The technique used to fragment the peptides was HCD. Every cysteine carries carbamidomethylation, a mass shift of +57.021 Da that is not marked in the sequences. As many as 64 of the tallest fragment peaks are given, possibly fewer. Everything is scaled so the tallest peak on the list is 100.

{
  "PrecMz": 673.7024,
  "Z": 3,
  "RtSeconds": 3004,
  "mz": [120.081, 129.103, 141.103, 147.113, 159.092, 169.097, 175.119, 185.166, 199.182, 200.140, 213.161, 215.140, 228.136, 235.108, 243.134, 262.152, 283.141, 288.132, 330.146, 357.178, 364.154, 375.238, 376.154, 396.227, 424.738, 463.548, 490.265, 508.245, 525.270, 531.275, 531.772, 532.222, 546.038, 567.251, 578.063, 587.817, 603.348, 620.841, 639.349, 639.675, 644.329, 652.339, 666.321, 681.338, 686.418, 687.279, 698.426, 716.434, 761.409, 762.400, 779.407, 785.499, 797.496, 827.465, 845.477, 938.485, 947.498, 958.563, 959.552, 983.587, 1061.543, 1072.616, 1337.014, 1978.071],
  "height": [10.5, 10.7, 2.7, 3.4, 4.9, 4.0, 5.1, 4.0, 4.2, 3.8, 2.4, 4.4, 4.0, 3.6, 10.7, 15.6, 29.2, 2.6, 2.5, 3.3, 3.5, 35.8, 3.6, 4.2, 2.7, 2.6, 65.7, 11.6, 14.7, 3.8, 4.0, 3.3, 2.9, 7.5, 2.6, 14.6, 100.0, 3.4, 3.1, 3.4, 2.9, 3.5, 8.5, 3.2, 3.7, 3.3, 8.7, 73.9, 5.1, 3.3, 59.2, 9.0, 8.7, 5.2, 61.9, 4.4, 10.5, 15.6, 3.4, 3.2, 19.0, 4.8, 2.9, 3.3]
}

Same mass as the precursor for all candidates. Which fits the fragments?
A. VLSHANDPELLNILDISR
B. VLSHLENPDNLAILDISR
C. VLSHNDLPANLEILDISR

Answer: C

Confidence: 99%
Fragment assignments:
y1 175.12
y2 262.15
y3 375.24
y4 490.27
y5 603.35
y6 716.43
y7 845.48
y8 958.56
b2 213.16
b6 666.32
b7 779.41
b9 947.50
b10 1061.54
b10++ 531.28
b11++ 587.82
b12++ 652.34
y6-H2O 698.43
y7-H2O 827.47
a2 185.17
internal PA-CO 141.10
internal PA 169.10
internal NL-CO 200.14
internal LE-CO 215.14
internal NL 228.14
internal LE 243.13
internal PAN 283.14
internal NLE 357.18
internal LPAN 396.23
internal PANLE 525.27
b10++ 13C 531.77